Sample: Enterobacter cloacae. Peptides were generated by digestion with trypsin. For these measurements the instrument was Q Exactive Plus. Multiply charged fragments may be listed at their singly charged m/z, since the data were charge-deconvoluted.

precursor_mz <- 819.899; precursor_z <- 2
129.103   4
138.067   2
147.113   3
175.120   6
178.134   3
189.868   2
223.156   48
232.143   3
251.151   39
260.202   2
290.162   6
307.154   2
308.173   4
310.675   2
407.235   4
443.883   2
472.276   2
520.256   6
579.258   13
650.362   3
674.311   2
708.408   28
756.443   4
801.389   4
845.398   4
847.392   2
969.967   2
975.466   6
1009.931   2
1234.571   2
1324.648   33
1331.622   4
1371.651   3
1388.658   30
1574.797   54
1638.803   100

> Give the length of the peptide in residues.
The peptide has 14 residues.

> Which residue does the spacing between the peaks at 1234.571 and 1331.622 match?
A gap of 97.051 fits proline (P), residue mass 97.053.

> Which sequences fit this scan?
HIGPDAQQQQEM[+15.9949]LK (almost certain)

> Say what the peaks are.
y1-H2O: 129.103
y1: 147.113
a2: 223.156
b2: 251.151
y2: 260.202
b3-H2O: 290.162
b3: 308.173
y3: 407.235
y4-CH4SO: 472.276
b5: 520.256
b8: 847.392
b9: 975.466
y10: 1234.571
y12-CH4SO: 1324.648
y11: 1331.622
y12: 1388.658
parent: 1638.803

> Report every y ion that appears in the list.
y1, y2, y3, y10, y11 and y12.

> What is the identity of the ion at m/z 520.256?
m/z: 520.256 | Ion: b5 | Description: the first 5 residues (HIGPD), charge 1+

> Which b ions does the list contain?
b2, b3, b5, b8 and b9.